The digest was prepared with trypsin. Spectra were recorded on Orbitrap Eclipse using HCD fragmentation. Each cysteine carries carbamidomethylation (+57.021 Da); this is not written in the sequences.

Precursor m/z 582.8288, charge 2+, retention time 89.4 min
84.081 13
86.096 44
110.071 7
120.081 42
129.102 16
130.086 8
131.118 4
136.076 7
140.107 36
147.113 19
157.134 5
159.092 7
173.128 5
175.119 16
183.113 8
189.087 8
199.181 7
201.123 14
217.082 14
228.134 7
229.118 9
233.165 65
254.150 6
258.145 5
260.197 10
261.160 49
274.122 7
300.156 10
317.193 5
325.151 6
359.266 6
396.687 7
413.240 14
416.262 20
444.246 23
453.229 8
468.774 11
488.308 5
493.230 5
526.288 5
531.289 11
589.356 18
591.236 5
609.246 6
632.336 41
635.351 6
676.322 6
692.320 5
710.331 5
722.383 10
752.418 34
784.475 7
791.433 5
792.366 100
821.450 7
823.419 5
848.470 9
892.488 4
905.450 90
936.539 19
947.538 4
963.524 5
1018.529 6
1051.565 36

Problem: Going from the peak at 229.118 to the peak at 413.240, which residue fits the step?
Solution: The peaks are 184.122 apart, matching lysine (K) with propionylation with residue mass 184.121.

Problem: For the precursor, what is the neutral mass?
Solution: By the relation M = (m/z − 1.00728) × 2, M is 1163.643 Da.

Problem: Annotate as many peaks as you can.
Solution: imm. K-NH3 (84.08), imm. L/I (86.10), y1-H2O (129.10), y1-NH3 (130.09), imm. Y (136.08), y1 (147.11), a2 (201.12), b2 (229.12), y2 (260.20), y3 (359.27), b3 (413.24), y7^2+ (468.77), y4 (488.31), internal YTEV (493.23), y8^2+ (526.29), y5 (589.36), y6 (752.42), y7 (936.54), y8 (1051.57)

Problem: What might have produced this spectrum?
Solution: IDK[+56.0262]YTEVLK (probable, 90%)

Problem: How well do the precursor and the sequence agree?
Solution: m/z (calc) = 582.8292; error = -0.6 ppm.